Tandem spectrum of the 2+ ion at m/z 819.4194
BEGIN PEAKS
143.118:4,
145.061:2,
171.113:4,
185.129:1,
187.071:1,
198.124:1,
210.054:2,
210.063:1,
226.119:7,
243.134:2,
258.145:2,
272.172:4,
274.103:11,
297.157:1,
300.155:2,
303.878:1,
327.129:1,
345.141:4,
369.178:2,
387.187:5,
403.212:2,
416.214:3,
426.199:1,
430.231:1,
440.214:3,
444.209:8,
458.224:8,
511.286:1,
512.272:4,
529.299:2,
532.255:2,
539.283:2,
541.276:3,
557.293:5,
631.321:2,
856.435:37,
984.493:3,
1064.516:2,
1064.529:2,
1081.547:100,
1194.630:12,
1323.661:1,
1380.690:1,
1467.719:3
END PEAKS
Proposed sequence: AVSGELPQPQVEMPR
Reliability: high, 99%
Next best: none found
PTMs: none; Calculated mass: 1636.8243 Da; Mass error: -0.0 ppm; Intensity explained: 88%; Bonds covered: 11 of 14; Protein's organism: Candidatus Nitrosocaldus; Neutral mass: 1636.824 Da
Matched peaks: 1081.547 = y9 | 856.435 = y7 | 1194.630 = y10 | 274.103 = int SGE | 444.209 = b5 | 226.119 = int PQ | 387.187 = int SGEL | 557.293 = b6 | 272.172 = y2 | 143.118 = a2 | 171.113 = b2 | 541.276 = y9^2+ | 984.493 = y8 | 416.214 = a5 | 1467.719 = y13 | 529.299 = a6 | 532.255 = y4 | 403.212 = y3 | 145.061 = int SG | 258.145 = b3 | 1064.516 = y9-17 | 243.134 = int EL | 539.283 = b6-18 | 300.155 = int GEL | 631.321 = y5 | 297.157 = b4-18 | 426.199 = b5-18 | 1380.690 = y12 | 198.124 = int PQ-28 | 187.071 = int GE | 1323.661 = y11

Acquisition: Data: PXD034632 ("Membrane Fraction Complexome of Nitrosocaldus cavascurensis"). Material from Candidatus Nitrosocaldus cavascurensis was analysed. The study investigates the subunit composition of the archaeal ammonia monooxygenase (AMO) complex using blue-native PAGE complexome profiling of membrane protein complexes. This dataset covers the thermophilic ammonia-oxidizing archaeon Nitrosocaldus cavascurensis, grown as a bioreactor batch culture; selected gel bands from one membrane preparation were analysed by mass spectrometry. Conditions of this sample: material: cell membrane fraction; medium: freshwater medium with 1 mM ammonium chloride and 1 mM pyruvate; setting: bioreactor batch culture at 68 °C, pH 7.0; extract: n-dodecyl-beta-D-maltoside solubilized membrane proteins, blue-native PAGE gel bands. For digestion, trypsin was used. Note that the instrument was Q Exactive HF. Fragment peaks have been charge-reduced to 1+ wherever their charge could be determined.